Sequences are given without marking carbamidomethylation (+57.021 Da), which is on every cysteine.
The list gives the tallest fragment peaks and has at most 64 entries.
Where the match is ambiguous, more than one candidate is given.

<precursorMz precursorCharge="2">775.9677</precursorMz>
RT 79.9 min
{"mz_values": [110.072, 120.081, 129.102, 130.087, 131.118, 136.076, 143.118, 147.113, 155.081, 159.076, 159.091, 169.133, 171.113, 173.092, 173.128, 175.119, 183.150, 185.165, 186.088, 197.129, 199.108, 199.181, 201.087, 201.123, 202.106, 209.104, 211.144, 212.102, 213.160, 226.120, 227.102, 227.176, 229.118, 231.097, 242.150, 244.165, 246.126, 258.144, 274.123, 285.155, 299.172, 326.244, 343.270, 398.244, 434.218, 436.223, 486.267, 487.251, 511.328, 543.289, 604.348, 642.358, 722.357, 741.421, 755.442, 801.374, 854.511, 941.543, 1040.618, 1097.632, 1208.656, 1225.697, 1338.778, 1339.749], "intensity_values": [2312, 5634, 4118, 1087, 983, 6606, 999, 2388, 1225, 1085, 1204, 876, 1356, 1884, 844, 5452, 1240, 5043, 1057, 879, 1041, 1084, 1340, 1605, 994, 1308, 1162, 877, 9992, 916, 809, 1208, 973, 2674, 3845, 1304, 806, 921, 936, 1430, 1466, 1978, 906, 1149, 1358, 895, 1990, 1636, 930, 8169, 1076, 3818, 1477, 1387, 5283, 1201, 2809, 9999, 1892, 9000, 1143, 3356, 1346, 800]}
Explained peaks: 155.081 (int GP), 169.133 (int PV-CO), 175.119 (y1), 185.165 (a2), 186.088 (int QG), 197.129 (int PV), 199.181 (int LL-CO), 213.160 (b2), 227.176 (int LL), 242.150 (int LQ), 285.155 (int QGV), 299.172 (int LQG), 326.244 (b3), 398.244 (int LQGV), 486.267 (y4), 511.328 (b5), 543.289 (y5), 604.348 (y12-H2O++), 642.358 (y6), 755.442 (y7), 854.511 (y8), 941.543 (y9), 1040.618 (y10), 1097.632 (y11), 1208.656 (y12-NH3), 1225.697 (y12), 1338.778 (y13)
Candidate sequences:
#1 VLLQGVSVLVGPVDR (confidence 0.99)
Formula: C70H123N19O20
Share of listed intensity explained: 60%
Bonds covered: 11 of 14
Protein's organism: Ectocarpus siliculosus
Neutral mass: 1549.921 Da
Order not fixed by the main ion series: V1-L2, P12-D14

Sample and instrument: Organism of origin: Ectocarpus siliculosus. Conditions of this sample: strain: Ec32; material: histones from isolated nuclei; extract: acid-extracted histones, SDS-PAGE gel band, protease digest. Enzymatic digestion was performed using trypsin. MS2 spectra: HCD, acquired on Q Exactive HF-X.